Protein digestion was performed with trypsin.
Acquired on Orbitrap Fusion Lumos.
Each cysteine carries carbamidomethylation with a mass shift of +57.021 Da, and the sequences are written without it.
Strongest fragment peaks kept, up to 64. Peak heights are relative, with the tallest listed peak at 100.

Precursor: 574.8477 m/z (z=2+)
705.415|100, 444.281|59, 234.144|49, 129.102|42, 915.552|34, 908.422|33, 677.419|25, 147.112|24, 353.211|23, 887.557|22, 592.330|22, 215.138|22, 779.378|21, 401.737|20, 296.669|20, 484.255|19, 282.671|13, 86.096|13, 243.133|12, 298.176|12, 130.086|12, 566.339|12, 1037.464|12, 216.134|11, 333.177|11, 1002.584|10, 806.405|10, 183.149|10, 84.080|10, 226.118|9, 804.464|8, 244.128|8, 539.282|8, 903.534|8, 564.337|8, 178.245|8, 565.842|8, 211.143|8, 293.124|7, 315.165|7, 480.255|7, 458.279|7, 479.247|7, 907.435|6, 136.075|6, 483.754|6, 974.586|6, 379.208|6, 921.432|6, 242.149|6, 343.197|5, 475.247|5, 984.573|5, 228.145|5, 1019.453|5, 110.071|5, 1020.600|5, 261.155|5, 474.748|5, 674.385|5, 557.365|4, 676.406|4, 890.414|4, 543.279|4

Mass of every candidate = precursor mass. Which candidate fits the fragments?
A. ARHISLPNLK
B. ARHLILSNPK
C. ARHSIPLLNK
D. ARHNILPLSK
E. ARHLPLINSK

Answer: D (ARHNILPLSK). b and y ions matched in the spectrum: 3 for A, 3 for B, 4 for C, 14 for D and 6 for E.

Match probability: 99%
Annotation:
mz,ion
147.112,y(1)
234.144,y(2)
444.281,y(4)
557.365,y(5)
228.145,b(2)
479.247,b(4)
592.330,b(5)
296.669,b(5)^2
705.415,b(6)
353.211,b(6)^2
401.737,b(7)^2
915.552,b(8)
458.279,b(8)^2
1002.584,b(9)
129.102,y(1)-H2O
130.086,y(1)-NH3
216.134,y(2)-H2O
903.534,y(8)-H2O
984.573,b(9)-H2O
564.337,a(5)
677.419,a(6)
887.557,a(8)
974.586,a(9)
565.842,precursor-H2O^2
566.339,precursor-NH3^2
183.149,LP-CO internal
211.143,LP internal
298.176,PLS internal
84.080,imm(K-NH3)
86.096,imm(L/I)
110.071,imm(H)